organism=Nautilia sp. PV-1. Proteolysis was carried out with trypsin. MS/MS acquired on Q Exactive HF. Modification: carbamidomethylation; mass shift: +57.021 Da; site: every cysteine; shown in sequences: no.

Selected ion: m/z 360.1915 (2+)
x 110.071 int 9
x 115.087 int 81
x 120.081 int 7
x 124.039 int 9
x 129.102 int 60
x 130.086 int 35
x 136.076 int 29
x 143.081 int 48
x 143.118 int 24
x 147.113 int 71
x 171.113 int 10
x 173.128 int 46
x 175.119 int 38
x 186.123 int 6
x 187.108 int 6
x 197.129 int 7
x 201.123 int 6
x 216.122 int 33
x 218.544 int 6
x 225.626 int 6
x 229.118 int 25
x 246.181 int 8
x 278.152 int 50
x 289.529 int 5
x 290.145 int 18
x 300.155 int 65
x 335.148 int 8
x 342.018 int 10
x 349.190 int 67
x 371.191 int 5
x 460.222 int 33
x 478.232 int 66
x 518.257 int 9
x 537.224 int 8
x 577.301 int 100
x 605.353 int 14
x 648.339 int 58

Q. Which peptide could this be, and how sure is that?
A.
* AAVEAMK [99%]

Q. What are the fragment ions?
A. {"577.301": "y(5)", "115.087": "a(2)", "147.113": "y(1)", "349.190": "y(3)", "478.232": "y(4)", "300.155": "int AVE", "129.102": "y(1)-H2O", "648.339": "y(6)", "278.152": "y(2)", "143.081": "b(2)", "130.086": "y(1)-NH3", "460.222": "y(4)-H2O", "229.118": "int VE", "143.118": "int AV-CO", "171.113": "int AV", "201.123": "int VE-CO", "371.191": "b(4)"}

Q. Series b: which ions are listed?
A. b2 and b4.